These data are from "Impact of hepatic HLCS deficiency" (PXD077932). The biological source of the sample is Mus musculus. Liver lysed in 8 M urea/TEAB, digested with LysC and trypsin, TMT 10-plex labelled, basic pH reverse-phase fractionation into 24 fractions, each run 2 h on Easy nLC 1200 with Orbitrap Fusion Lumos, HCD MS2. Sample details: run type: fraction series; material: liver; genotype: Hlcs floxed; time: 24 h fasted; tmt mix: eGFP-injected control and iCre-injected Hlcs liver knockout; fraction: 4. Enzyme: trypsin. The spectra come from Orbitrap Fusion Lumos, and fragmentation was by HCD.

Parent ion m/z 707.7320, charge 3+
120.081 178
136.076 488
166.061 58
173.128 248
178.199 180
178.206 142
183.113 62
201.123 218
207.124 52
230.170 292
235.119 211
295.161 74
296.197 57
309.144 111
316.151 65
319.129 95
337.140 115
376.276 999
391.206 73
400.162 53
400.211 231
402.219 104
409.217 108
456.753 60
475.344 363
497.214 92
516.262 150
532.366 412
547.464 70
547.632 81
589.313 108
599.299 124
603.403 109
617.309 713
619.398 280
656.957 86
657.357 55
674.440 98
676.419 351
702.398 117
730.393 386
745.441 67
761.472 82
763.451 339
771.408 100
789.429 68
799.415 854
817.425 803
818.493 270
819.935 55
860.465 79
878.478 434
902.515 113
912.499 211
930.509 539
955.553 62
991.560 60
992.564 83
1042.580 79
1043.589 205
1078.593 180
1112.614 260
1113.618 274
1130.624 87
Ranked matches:
  [TMT6plex]-GDNTISLISIDSGSGVK[TMT6plex] [99%]
Theoretical neutral mass: 2120.1731 Da; Error: +0.5 ppm; Share of listed intensity explained: 73%; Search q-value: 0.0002; Protein match: Hydroxylysine kinase (Hykk, Q5U5V2); Stretches of unproven order: G1-D2
Matched peaks: 173.128: int(IS-28), 183.113: int(IS-18), 201.123: int(IS), 230.170: cleaved tag, 316.151: int(SID), 376.276: y1, 402.219: b2, 475.344: y2, 516.262: b3, 532.366: y3, 589.313: a4, 599.299: b4-18, 617.309: b4, 619.398: y4, 676.419: y5, 702.398: a5, 730.393: b5, 745.441: y6-18, 763.451: y6, 789.429: a6, 799.415: b6-18, 817.425: b6, 860.465: y7-18, 878.478: y7, 902.515: a7, 912.499: b7-18, 930.509: b7, 991.560: y8, 1043.589: b8, 1078.593: y9, 1112.614: b9-18, 1113.618: b9-18 isotope, 1130.624: b9